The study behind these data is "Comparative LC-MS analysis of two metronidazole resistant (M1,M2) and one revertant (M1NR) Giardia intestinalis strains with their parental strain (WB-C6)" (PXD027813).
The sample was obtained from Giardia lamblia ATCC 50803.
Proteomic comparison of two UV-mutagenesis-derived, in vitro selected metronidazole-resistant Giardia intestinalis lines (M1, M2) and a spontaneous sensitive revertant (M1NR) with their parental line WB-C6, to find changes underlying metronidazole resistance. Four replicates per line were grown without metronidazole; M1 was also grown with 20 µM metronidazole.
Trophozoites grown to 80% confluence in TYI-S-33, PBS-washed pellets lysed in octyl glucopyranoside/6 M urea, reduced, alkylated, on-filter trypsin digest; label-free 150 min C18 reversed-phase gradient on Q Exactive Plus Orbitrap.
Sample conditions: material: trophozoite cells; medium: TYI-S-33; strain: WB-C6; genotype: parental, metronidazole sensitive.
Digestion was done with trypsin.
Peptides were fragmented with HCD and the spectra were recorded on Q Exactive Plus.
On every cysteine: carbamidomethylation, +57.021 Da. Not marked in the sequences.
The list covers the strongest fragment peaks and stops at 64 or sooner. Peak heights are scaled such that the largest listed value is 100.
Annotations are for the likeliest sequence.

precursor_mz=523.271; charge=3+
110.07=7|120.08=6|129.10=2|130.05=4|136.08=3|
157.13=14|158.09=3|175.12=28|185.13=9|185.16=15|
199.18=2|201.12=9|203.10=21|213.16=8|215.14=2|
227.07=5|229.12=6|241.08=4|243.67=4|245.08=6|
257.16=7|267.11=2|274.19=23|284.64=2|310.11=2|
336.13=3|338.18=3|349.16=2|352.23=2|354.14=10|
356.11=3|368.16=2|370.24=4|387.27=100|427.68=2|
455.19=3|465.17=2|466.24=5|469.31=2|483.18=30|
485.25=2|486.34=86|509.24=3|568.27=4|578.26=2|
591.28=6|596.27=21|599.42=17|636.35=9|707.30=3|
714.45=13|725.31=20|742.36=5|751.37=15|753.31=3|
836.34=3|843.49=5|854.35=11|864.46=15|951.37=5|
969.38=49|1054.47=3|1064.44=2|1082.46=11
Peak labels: 175.12 -> y1, 274.19 -> y2, 387.27 -> y3, 486.34 -> y4, 243.67 -> y4^2+, 599.42 -> y5, 714.45 -> y6, 843.49 -> y7, 354.14 -> b3, 483.18 -> b4, 596.27 -> b5, 725.31 -> b6, 854.35 -> b7, 427.68 -> b7^2+, 969.38 -> b8, 1082.46 -> b9, 158.09 -> y1-NH3, 257.16 -> y2-NH3, 370.24 -> y3-NH3, 469.31 -> y4-NH3, 336.13 -> b3-H2O, 465.17 -> b4-H2O, 578.26 -> b5-H2O, 707.30 -> b6-H2O, 836.34 -> b7-H2O, 951.37 -> b8-H2O, 1064.44 -> b9-H2O, 455.19 -> a4, 568.27 -> a5, 1054.47 -> a9, 185.16 -> int. LV-CO, 201.12 -> int. DL-CO, 213.16 -> int. LV, 227.07 -> int. ED-H2O, 229.12 -> int. DL, 245.08 -> int. ED, 267.11 -> int. HE, 368.16 -> int. THE, 509.24 -> int. HELE, 110.07 -> immonium H
Rank 1: DTHELEEDLVLVR
Confidence: 99%
Molecular formula: C67H110N18O25 | Share of listed intensity explained: 79% | Bonds covered: 10 of 12 | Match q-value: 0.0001 | Residues whose order the peaks leave open: D1-H3